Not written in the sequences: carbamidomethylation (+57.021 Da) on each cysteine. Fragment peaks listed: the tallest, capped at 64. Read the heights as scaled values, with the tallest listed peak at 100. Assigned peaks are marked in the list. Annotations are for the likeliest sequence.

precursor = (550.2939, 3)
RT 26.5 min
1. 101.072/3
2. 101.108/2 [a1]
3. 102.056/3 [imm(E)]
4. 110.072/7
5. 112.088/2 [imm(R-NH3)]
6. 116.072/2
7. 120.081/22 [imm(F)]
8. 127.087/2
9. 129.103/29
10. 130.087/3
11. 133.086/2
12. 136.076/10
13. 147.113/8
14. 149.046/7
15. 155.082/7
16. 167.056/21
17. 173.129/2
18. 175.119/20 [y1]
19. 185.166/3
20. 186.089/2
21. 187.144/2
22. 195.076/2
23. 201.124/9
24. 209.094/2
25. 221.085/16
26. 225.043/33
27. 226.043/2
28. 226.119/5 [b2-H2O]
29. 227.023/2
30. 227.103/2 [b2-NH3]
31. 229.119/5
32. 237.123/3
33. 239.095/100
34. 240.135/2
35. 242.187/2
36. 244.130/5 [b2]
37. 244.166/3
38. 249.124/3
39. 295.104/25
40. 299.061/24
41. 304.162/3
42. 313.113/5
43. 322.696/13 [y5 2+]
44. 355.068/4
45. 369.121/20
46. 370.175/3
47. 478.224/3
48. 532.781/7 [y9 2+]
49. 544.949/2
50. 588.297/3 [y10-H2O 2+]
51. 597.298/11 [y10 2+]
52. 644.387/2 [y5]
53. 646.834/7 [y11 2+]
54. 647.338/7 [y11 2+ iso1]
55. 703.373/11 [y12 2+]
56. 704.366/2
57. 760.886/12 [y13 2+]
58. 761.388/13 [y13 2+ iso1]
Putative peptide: KDLVEGFTDAEIRR [very strong]
Modifications: none
Calculated mass: 1647.8580 Da
Mass error: +1.1 ppm
From protein: Chromodomain-helicase-DNA-binding protein 2 (CHD2, O14647)

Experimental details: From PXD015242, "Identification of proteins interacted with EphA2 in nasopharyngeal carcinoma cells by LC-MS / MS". The sample derives from Homo sapiens. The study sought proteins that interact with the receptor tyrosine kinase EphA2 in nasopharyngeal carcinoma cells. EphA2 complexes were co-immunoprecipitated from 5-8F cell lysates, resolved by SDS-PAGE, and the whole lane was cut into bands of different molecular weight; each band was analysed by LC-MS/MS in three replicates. Recorded for this sample: strain: 5-8F nasopharyngeal carcinoma cell line; material: cell lysate; health: nasopharyngeal carcinoma; extract: anti-EphA2 co-immunoprecipitate, SDS-PAGE in-gel tryptic digest. Enzymatic digestion was performed using trypsin. The measurements used Q Exactive as the mass spectrometer and HCD for fragmentation.